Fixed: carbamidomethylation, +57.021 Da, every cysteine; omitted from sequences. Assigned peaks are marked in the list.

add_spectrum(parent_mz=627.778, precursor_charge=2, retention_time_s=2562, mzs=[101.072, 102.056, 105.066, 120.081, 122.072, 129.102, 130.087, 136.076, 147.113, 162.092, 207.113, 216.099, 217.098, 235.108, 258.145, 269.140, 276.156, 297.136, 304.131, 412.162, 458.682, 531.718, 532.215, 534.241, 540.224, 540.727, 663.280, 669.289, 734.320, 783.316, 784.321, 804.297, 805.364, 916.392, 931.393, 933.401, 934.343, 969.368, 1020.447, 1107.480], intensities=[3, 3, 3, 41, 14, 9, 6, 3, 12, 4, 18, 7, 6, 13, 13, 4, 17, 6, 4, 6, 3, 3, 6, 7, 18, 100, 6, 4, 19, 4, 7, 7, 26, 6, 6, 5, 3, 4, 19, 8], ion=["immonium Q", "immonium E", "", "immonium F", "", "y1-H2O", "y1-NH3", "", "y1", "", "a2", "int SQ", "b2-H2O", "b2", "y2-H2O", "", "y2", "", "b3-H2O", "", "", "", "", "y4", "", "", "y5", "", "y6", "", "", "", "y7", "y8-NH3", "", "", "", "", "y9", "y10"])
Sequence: FSSQAAEEEEK - 99%
Chemical formula: C52H79N13O23 | Cleavages seen: 8 of 10 | Protein match: Myosin-14 (MYH14, Q7Z406) | Observed mass: 1253.541 Da | Residues the ladder does not order: S3-Q4

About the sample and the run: Source organism: Homo sapiens. Sample conditions: method: Q Exactive, LC-MS/MS. The fragments were produced by HCD.